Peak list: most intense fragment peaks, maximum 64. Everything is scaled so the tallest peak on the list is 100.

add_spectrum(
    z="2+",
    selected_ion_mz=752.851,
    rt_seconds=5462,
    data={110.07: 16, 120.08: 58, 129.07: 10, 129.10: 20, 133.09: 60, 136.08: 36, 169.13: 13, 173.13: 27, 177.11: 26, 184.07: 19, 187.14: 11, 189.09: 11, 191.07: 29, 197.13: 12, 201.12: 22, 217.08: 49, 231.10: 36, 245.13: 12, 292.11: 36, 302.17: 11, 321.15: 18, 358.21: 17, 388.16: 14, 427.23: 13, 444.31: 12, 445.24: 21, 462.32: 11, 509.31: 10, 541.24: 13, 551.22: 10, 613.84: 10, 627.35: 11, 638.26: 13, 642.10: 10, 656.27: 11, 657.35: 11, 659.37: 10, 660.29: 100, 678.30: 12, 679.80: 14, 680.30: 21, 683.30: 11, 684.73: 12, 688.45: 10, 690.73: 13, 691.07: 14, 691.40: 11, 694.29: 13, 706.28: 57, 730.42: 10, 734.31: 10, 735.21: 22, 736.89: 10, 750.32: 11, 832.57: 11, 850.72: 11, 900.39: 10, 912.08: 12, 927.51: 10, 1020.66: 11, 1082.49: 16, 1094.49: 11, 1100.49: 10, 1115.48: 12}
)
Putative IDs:
  SGGFGYSPFLSITDG | 0.90
Modified residues: none
Monoisotopic mass: 1503.6882 Da
Matched intensity: 27%
Backbone bonds with an ion: 5 of 14
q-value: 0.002
Protein match: Myeloid leukemia factor 2 (MLF2, Q15773)
Species: Homo sapiens
Precursor neutral mass: 1503.687 Da
Order not shown by the fragments: S1-S7, P8-F9, L10-S11, D14-G15
Interpreted peaks: 120.08: F immonium, 292.11: y3, 136.08: Y immonium, 191.07: y2, 445.24: int(SPFL), 184.07: b3-H2O, 358.21: int(PFL), 1082.49: b11-H2O, 388.16: b5-H2O, 638.26: b7-H2O, 656.27: b7, 302.17: int(SIT), 659.37: int(PFLSIT), 900.39: b9, 1100.49: b11, 551.22: b6-H2O

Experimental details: The sample material stems from Homo sapiens. Sample conditions: material: tumor tissue; clinical group: clear cell renal cell carcinoma; extract: HLA class II peptides (Tü39 and L243 immunoprecipitation). Protease digestion: not performed. Peptides were fragmented with HCD and the spectra were recorded on LTQ Orbitrap.